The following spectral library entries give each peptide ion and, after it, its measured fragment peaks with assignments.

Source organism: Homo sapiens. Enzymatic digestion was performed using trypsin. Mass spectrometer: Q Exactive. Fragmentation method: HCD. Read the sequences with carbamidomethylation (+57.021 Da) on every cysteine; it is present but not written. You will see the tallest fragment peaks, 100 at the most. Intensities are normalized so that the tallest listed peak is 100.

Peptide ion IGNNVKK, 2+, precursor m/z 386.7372
101.0711 4
102.0552 2
110.0714 20
112.0868 3
115.0867 2
120.0807 11
127.0863 2
129.1020 59 y(1)-H2O
130.0860 13 y(1)-NH3
136.0754 17
139.0498 1
141.1019 2
143.1177 7 a(2)
147.1124 23 y(1)
153.1018 3 b(2)-H2O
155.0811 4
157.0969 1
158.0918 3
171.1125 10 b(2)
172.0714 4
175.1186 19
183.1124 2
186.1235 6
195.1125 2
197.6129 4
208.2668 2
208.2786 2
212.1026 3
213.0974 1
214.1181 2
217.0965 3
228.1701 4
229.0933 6
240.1336 5
245.0919 3
249.0979 3
249.1590 6
255.1441 3
257.1603 3 a(3)
257.1966 4 y(2)-H2O
258.1201 1
260.1129 1
266.1242 5
269.0873 1
272.1712 14
275.2072 18 y(2)
285.1549 4 b(3)
286.1139 15 GNN internal
288.1083 4
289.1667 2
317.1808 3
320.6812 2
323.1484 6
325.1503 1
328.1603 4 NNV internal
330.1954 8 y(6)++
334.6790 2
338.1741 1
340.1600 7
352.1607 4
357.1869 8
358.1696 3
359.1810 6
368.1548 4
369.1879 7
374.2755 4 y(3)
378.2240 3 precursor-NH3++
381.1790 4
394.2186 4
399.1983 1 b(4)
400.2659 5
404.2108 2
413.2138 3
422.2137 17
432.2068 7
453.2444 2
470.2366 9
488.3192 6 y(4)
496.2079 6
498.2662 2 b(5)
511.2988 4
528.3243 3
531.2866 3
569.3032 4
570.2541 1
578.2866 3
585.3354 3 y(5)-NH3
595.2706 8
602.3604 15 y(5)
624.3456 2
641.3700 2
642.3554 14 y(6)-NH3
643.2999 3
659.2717 5
659.3812 100 y(6)
670.3505 3
675.3382 5
699.4259 2
700.4304 6
701.4329 6
Reliability: very strong, 99%

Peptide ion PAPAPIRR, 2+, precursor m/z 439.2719
110.0714 9
112.0870 3 Imm-R-NH3
129.1020 7
130.0860 1
141.1019 40 a(2)
147.1125 2
157.1080 2 y(1)-H2O
158.0921 1 y(1)-NH3
169.0968 29 b(2)
175.1187 23 y(1)
183.1489 1
240.1339 1 APA internal
244.1657 2
252.1449 1
262.6683 4 y(4)-NH3++
264.1089 1
266.1496 3 b(3)
267.1082 4
271.1815 21 y(4)++
277.1813 1
282.1192 3
295.1510 2
303.8749 2
306.7003 5 y(5)++
309.1918 1 a(4)
320.1350 5
337.1864 3 b(4)
338.1453 4
346.2209 1
346.7130 9 y(6)-NH3++
355.2261 100 y(6)++
367.2442 3 PIR internal
382.2318 1 y(7)-NH3++
385.2547 3
390.7446 25 y(7)++
396.1989 1
421.2545 1
430.7595 1 precursor-NH3++
456.2923 1
470.3070 1
481.3226 2
499.3358 2
523.3461 1 y(4)-H2O
524.3292 12 y(4)-NH3
535.3337 9 PAPIR internal
541.3554 20 y(4)
550.2974 1
551.2994 2
553.3444 9
578.2944 1
579.2986 1
595.3648 4 y(5)-NH3
605.3444 1
606.3718 2
612.3915 7 y(5)
624.3822 2
633.3356 2
649.4133 3
667.4240 3
678.3704 1
679.3940 2
691.4351 2
692.4183 14 y(6)-NH3
703.4243 3 b(7)
709.4442 27 y(6)
721.4338 5
763.4590 2 y(7)-NH3
780.4811 6 y(7)
Reliability: very strong, 98%

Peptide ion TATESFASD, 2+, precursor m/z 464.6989
101.0711 5
102.0552 2 Imm-E
110.0714 14
116.0342 9 y(1)-H2O
120.0808 27 Imm-F
129.1019 5
130.0860 3
131.0814 7 AS-CO internal
133.0429 1
134.0267 4
134.0446 73 y(1)
136.0755 3
142.1099 4
145.0905 2
145.0969 39 a(2)
147.1123 4
155.0811 5 b(2)-H2O
157.0605 1
159.0761 15 AS internal
161.0375 2
173.0919 27 b(2)
175.1186 3
179.0481 4
185.0553 2
185.1646 27
201.0869 2
203.0660 21 y(2)-H2O
203.1024 3 TE-CO internal
207.1125 5 SF-CO internal
213.0866 4 TE-H2O internal
213.1593 4
219.1122 2 FA internal
221.0765 100 y(2)
226.1181 2
231.0609 3
231.0974 11 TE internal
235.1075 7 SF internal
238.1183 2
256.1288 9 b(3)-H2O
274.1030 15 y(3)-H2O
274.1389 5 b(3)
284.1234 6
288.1338 2 SFA-H2O internal
292.1129 3 y(3)
300.1181 8 TES-H2O internal
300.1345 2
302.1498 1
303.8787 6
306.1440 7 SFA internal
318.1276 9 TES internal
321.1759 3
327.1653 2
328.1284 1
346.1399 6
354.1441 1
357.1752 1
361.0256 8
367.1602 4
371.1709 4
377.2452 1
385.1707 5 b(4)-H2O
389.1837 6
419.1934 2
420.7606 7
421.1701 4 y(4)-H2O
431.0845 1
446.1824 6
447.1874 8
454.1909 7
460.2171 2
472.2069 10 b(5)-H2O
473.2038 4
473.2419 1
485.2809 4
490.2171 6 b(5)
500.2137 6
508.2025 5 y(5)-H2O
518.2224 7
524.3051 1
525.2325 1
535.8052 13
536.2348 2
583.2494 4
591.2748 2
601.2607 14
602.2724 3
602.3243 7
615.8204 2
619.2719 12 b(6)-H2O
628.3021 4
637.2807 4 b(6)
645.2908 2
654.2850 1
672.2953 7
690.3069 7 b(7)-H2O
700.3251 5
708.3138 1 b(7)
717.3503 63
738.2925 2 y(7)-H2O
830.4346 17
Reliability: very strong, 99%